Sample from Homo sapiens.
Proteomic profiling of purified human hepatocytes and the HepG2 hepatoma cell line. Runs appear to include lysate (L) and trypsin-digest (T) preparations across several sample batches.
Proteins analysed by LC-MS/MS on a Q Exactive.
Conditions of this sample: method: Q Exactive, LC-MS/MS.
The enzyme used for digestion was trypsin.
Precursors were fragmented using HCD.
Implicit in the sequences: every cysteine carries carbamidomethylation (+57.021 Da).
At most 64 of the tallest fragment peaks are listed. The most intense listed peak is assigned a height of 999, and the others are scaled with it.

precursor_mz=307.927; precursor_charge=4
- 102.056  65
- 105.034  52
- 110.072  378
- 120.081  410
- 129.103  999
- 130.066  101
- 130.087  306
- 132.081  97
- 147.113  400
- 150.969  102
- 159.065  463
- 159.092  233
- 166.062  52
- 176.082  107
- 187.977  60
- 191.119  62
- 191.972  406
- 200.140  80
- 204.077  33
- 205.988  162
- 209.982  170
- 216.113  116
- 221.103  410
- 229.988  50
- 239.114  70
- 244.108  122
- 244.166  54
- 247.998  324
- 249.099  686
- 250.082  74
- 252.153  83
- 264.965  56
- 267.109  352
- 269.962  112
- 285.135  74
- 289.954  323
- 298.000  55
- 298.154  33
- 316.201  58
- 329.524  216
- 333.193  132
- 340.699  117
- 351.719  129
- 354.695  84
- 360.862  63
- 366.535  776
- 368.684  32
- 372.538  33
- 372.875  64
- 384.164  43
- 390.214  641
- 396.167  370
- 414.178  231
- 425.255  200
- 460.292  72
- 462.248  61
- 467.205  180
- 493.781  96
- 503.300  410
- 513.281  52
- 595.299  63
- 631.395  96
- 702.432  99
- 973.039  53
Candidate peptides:
- IEHFAKIGWK	near certain, 99%
Modified residues: none
Formula: C60H89N15O13
Source protein: Sterol carrier protein 2 (SCP2, P22307)
Location: 178-187
Taxon: Homo sapiens
Fragment assignments: 147.113 [y1], 333.193 [y2], 390.214 [y3], 503.300 [y4], 252.153 [y4^2], 631.395 [y5], 316.201 [y5^2], 702.432 [y6], 351.719 [y6^2], 425.255 [y7^2], 493.781 [y8^2], 329.524 [y8^3], 372.538 [y9^3], 129.103 [y1-H2O], 130.087 [y1-NH3], 354.695 [b6-H2O^2], 396.167 [internal EHF-H2O], 414.178 [internal EHF], 460.292 [internal FAKI], 102.056 [Imm-E], 110.072 [Imm-H], 120.081 [Imm-F], 159.092 [Imm-W]